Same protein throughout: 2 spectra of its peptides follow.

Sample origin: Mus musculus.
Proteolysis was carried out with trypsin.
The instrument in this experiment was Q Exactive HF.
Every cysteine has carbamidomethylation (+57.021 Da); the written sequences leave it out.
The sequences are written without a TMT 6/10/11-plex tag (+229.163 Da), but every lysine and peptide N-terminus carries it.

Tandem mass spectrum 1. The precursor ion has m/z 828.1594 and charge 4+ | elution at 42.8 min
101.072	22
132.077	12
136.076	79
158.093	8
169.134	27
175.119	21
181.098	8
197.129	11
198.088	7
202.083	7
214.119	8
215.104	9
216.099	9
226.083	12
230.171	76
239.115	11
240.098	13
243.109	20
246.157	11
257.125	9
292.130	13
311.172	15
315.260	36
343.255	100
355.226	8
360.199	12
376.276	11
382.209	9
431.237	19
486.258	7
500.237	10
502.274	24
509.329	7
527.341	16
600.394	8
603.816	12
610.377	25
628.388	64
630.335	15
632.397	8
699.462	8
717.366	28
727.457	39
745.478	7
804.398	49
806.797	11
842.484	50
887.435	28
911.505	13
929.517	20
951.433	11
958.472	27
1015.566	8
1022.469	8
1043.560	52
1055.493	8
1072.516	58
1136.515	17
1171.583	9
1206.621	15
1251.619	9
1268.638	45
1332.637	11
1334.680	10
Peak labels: [(175.12, "y1"), (246.16, "y2"), (360.20, "y3"), (431.24, "y4"), (502.27, "y5"), (630.34, "y6"), (717.37, "y7"), (804.40, "y8"), (951.43, "y9"), (1022.47, "y10"), (1136.52, "y11"), (1332.64, "y13"), (343.26, "b1"), (527.34, "b3"), (628.39, "b4"), (727.46, "b5"), (842.48, "b6"), (929.52, "b7"), (1043.56, "b8"), (1206.62, "b9"), (1334.68, "b10"), (158.09, "y1-NH3"), (887.44, "y9-CH4SO"), (958.47, "y10-CH4SO"), (1072.52, "y11-CH4SO"), (1171.58, "y12-CH4SO"), (1268.64, "y13-CH4SO"), (509.33, "b3-H2O"), (610.38, "b4-H2O"), (911.51, "b7-H2O"), (315.26, "a1"), (600.39, "a4"), (699.46, "a5"), (1015.57, "a8"), (169.13, "int. PV-CO"), (197.13, "int. PV"), (198.09, "int. QS-H2O"), (202.08, "int. SN"), (214.12, "int. VN"), (215.10, "int. VD"), (216.10, "int. QS"), (243.11, "int. NQ"), (257.13, "int. QQ"), (292.13, "int. YQ"), (311.17, "int. PVN"), (382.21, "int. PVNA"), (500.24, "int. PSTVD"), (101.07, "immonium Q"), (136.08, "immonium Y"), (230.17, "tag ion")]
Sequence: IPSTVDSNYQQSSVNQPVNAM(+15.99)SSQAANAR (confidence 0.99)

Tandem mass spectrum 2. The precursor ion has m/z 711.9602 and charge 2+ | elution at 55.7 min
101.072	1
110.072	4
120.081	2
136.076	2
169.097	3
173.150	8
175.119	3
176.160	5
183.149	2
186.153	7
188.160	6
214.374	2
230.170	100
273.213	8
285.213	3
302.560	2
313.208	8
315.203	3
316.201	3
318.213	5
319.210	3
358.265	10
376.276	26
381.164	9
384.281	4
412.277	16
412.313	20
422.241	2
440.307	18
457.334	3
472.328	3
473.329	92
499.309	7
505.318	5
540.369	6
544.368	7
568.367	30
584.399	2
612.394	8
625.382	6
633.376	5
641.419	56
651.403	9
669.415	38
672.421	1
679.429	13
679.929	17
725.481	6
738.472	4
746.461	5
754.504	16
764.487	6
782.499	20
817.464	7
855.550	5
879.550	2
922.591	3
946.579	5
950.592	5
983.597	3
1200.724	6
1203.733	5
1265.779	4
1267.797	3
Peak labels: [(376.28, "y1"), (473.33, "y2"), (544.37, "y3"), (641.42, "y4"), (754.50, "y5"), (855.55, "y6"), (440.31, "b2"), (568.37, "b3"), (669.42, "b4"), (782.50, "b5"), (879.55, "b6"), (950.59, "b7"), (358.27, "y1-H2O"), (651.40, "b4-H2O"), (764.49, "b5-H2O"), (412.31, "a2"), (540.37, "a3"), (922.59, "a7"), (169.10, "int. PA"), (101.07, "immonium Q"), (230.17, "tag ion")]
Sequence: PIQTLPAPK (confidence 0.99)

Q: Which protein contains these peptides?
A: Myotilin (Myot, Q9JIF9).

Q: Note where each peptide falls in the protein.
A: IPSTVDSNYQQSSVNQPVNAMSSQAANAR (111-139), PIQTLPAPK (442-450).

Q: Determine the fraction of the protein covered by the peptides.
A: They cover 38 of 496 residues (8%).